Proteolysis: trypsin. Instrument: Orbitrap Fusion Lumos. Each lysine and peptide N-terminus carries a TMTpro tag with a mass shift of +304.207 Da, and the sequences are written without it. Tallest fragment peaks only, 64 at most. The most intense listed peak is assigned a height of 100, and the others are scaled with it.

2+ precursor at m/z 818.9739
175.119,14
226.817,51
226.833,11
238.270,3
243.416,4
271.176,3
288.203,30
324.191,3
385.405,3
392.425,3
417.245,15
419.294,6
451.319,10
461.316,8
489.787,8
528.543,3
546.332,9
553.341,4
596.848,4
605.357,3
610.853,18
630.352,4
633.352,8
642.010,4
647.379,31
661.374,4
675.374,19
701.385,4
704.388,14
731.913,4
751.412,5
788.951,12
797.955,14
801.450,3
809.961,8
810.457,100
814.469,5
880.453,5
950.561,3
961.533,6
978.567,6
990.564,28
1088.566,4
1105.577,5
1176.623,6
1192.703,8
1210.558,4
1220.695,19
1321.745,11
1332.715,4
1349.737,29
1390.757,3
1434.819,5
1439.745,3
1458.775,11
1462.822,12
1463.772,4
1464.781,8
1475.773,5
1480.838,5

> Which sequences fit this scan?
RADAIFIEELR
Confidence: 0.99

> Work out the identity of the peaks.
y1+ 175.119; y2-NH3+ 271.176; y2+ 288.203; y3+ 417.245; b1+ 461.316; b6++ 489.787; b7++ 546.332; b8++ 610.853; b3-NH3+ 630.352; b3+ 647.379; b9++ 675.374; b4-NH3+ 701.385; b10++ 731.913; precursor-H2O++ 809.961; precursor-NH3++ 810.457; b5-NH3+ 814.469; b6-NH3+ 961.533; b6+ 978.567; y8+ 990.564; y9-NH3+ 1088.566; y9+ 1105.577; y10+ 1176.623; a8+ 1192.703; b8+ 1220.695; a9+ 1321.745; b9-NH3+ 1332.715; b9+ 1349.737; a10+ 1434.819; b10+ 1462.822

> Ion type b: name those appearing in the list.
b1, b3, b6, b7, b8, b9 and b10.

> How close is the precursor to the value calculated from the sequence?
Referenced to the computed m/z of 818.9707, the error is +3.9 ppm.

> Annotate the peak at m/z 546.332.
m/z 546.332 is identified as b7++, representing the first 7 residues (RADAIFI), charge 2+.

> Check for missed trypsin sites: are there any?
1: after R1.